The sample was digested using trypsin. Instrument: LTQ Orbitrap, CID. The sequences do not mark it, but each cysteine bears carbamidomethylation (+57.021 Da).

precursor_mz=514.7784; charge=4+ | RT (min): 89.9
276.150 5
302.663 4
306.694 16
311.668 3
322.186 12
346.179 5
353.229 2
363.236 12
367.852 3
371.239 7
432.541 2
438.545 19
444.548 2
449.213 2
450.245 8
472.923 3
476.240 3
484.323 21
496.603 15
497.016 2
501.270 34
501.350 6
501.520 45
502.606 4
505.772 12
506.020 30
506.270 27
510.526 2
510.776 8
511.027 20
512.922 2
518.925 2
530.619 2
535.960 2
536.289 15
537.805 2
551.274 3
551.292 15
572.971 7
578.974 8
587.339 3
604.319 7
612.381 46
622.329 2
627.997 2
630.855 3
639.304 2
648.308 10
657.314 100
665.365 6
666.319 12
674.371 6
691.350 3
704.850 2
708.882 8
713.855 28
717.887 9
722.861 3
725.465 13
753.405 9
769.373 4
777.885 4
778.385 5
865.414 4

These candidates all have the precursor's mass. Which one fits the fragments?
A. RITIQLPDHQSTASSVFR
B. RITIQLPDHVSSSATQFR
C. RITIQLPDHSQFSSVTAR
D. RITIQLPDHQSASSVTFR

Answer: B

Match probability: 99%
Matched peaks: 276.150: y4^2 | 302.663: y5-H2O^2 | 306.694: b5^2 | 311.668: y5^2 | 322.186: y2 | 346.179: y6-H2O^2 | 353.229: b3-H2O | 363.236: b6^2 | 371.239: b3 | 444.548: y12^3 | 449.213: int(PDHV) | 450.245: y3 | 484.323: b4 | 502.606: b14^3 | 510.526: prec-NH3^4 | 536.289: b15^3 | 537.805: b9^2 | 551.274: y10-H2O^2 | 551.292: y4 | 578.974: b16^3 | 587.339: b10^2 | 604.319: y5-H2O | 612.381: b5 | 622.329: y5 | 627.997: b17^3 | 630.855: b11^2 | 657.314: y12-H2O^2 | 665.365: b12-H2O^2 | 666.319: y12^2 | 674.371: b12^2 | 691.350: y6-H2O | 708.882: b13-H2O^2 | 713.855: y13-H2O^2 | 717.887: b13^2 | 722.861: y13^2 | 725.465: b6 | 753.405: b14^2 | 777.885: y14-H2O^2 | 778.385: y7-H2O | 865.414: y8-H2O